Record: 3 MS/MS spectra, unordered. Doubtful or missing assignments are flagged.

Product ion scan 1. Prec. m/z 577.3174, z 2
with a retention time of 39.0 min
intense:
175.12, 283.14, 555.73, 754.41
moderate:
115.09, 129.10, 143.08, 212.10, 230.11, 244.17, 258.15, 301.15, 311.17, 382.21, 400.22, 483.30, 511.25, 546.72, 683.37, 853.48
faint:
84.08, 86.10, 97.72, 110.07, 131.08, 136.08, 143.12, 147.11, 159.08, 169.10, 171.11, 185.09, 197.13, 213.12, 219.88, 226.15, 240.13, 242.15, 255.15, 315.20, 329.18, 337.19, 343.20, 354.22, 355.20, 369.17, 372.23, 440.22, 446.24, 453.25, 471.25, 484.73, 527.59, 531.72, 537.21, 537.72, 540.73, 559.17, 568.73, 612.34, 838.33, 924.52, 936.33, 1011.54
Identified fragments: 84.08 (Imm-K-NH3), 115.09 (a2), 129.10 (y1-H2O), 131.08 (internal AS-CO), 143.08 (b2), 143.12 (internal AV-CO), 147.11 (y1), 159.08 (internal AS), 169.10 (internal PA), 171.11 (internal AV), 212.10 (b3-H2O), 226.15 (y2-H2O), 230.11 (b3), 240.13 (internal PAA), 242.15 (internal AVA), 244.17 (y2), 258.15 (internal SAV), 283.14 (b4-H2O), 301.15 (b4), 315.20 (y3), 329.18 (internal ASAV), 337.19 (internal PAAP), 372.23 (a5), 382.21 (b5-H2O), 400.22 (b5), 453.25 (b6-H2O), 471.25 (b6), 483.30 (y5), 612.34 (y6), 683.37 (y7), 754.41 (y8), 853.48 (y9), 924.52 (y10), 1011.54 (y11)
Best match: AASAVAAEPAAPK, probability 99%
Precursor error: +5.5 ppm
Share of listed intensity explained: 66%
Taxon: Nematostella vectensis
Measured neutral mass: 1152.620 Da
Termini: one end was not made by the enzyme

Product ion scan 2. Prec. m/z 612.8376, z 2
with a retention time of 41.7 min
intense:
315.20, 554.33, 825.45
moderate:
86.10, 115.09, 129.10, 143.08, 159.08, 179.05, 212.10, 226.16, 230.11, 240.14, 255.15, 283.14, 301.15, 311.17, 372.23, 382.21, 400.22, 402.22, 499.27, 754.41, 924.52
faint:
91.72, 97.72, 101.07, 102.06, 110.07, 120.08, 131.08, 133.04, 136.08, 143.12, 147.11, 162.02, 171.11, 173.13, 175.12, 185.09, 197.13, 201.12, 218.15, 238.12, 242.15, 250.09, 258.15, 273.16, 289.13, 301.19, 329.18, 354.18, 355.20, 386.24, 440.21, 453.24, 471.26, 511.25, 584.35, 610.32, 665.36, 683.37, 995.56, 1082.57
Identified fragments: 102.06 (Imm-E), 115.09 (a2), 129.10 (y1-H2O), 143.08 (b2), 147.11 (y1), 212.10 (b3-H2O), 226.16 (y2-H2O), 230.11 (b3), 240.14 (internal PAA), 242.15 (internal AAV), 273.16 (a4), 283.14 (b4-H2O), 301.15 (b4), 315.20 (y3), 329.18 (internal SAAV), 354.18 (b5-H2O), 386.24 (y4), 453.24 (b6-H2O), 471.26 (b6), 665.36 (y7-H2O), 683.37 (y7), 754.41 (y8), 924.52 (y10), 995.56 (y11)
Best match: AASAAVAAEPAAPK, probability 50% / AAASVAAAEPAAPK, probability 15% / AAASAVAAEPAAPK, probability 10%
These differ by one swap of neighbours.
Measured neutral mass: 1223.661 Da

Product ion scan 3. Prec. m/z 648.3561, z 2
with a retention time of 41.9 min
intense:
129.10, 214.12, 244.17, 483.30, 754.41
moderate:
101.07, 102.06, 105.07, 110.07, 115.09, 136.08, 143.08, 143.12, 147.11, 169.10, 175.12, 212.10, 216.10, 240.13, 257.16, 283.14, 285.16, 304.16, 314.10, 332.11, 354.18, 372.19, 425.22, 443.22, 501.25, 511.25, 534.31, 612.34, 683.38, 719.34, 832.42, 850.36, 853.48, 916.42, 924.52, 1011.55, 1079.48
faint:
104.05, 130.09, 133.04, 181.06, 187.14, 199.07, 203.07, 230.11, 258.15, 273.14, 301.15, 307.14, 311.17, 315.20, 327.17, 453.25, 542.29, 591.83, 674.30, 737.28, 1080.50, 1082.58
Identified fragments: 102.06 (Imm-E), 115.09 (a2), 129.10 (y1-H2O), 130.09 (y1-NH3), 143.08 (b2), 147.11 (y1), 169.10 (internal PA), 212.10 (internal AAS-H2O), 214.12 (b3), 230.11 (internal AAS), 240.13 (internal PAA), 244.17 (y2), 257.16 (a4), 258.15 (internal SAV), 285.16 (b4), 301.15 (internal AAAS), 315.20 (y3), 354.18 (b5-H2O), 372.19 (b5), 425.22 (b6-H2O), 443.22 (b6), 483.30 (y5), 542.29 (b7), 612.34 (y6), 683.38 (y7), 754.41 (y8), 853.48 (y9), 924.52 (y10), 1011.55 (y11), 1082.58 (y12)
Best match: AAAASAVAAEPAAPK, probability 99%
Precursor error: +7.4 ppm
Share of listed intensity explained: 59%
Taxon: Nematostella vectensis
Measured neutral mass: 1294.698 Da
Termini: one end was not made by the enzyme

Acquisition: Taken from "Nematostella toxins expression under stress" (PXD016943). Origin (species): Nematostella vectensis. The study asks how abiotic stress affects venom (toxin) production in the sea anemone Nematostella vectensis from populations along a latitudinal cline. For proteomics, female polyps from a Massachusetts and a North Carolina population were exposed to a combined stress (heat, salinity, UV) or kept at control conditions, and their proteomes were compared by label-free quantification, with control and stress samples run in pairs and technical triplicates. Sample details: material: whole polyps (3 females pooled); strain: North Carolina population; treatment: control (20 °C, normal conditions). Proteolysis was carried out with trypsin. Fragmentation by HCD; spectra measured on Q Exactive.